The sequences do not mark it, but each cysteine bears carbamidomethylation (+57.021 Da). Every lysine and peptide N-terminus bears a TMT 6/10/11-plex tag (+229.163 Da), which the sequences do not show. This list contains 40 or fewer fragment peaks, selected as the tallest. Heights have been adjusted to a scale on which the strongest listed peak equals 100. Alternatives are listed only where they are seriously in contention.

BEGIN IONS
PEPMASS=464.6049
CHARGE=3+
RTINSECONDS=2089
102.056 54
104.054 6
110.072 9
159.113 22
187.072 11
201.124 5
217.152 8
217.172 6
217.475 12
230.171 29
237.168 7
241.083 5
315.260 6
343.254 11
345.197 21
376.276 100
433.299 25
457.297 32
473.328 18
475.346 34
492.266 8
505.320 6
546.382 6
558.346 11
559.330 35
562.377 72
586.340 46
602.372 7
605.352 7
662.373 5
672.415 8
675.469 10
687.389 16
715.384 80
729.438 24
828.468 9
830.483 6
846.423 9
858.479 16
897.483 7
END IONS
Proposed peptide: VQMEELGK (good, 90%)
Molecular formula: C55[13C]8H108N12[15N]2O18S; Calculated mass: 1390.7896 Da; Error: +2.4 ppm; Share of listed intensity explained: 33%; Bond coverage: 4 of 7; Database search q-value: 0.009; Residues the ladder does not order: V1-Q2, M3-E5
Labelled peaks:
- imm(E), 102.06
- imm(M), 104.05
- y2^2+, 217.15
- whole tag, 230.17
- y1, 376.28
- y2, 433.30
- b2, 457.30
- y3, 546.38
- b5, 846.42

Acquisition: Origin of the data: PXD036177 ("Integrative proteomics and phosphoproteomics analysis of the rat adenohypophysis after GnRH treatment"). Organism of origin: Rattus norvegicus. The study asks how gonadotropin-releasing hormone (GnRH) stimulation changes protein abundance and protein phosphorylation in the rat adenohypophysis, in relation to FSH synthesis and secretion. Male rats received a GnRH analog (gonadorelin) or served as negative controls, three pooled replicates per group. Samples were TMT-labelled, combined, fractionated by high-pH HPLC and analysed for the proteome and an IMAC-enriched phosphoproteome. Conditions of this sample: material: adenohypophysis; multiplexed conditions: negative control and GnRH (gonadorelin) treated. The proteins underwent trypsin digestion. Instrument: Q Exactive HF; fragmentation: HCD.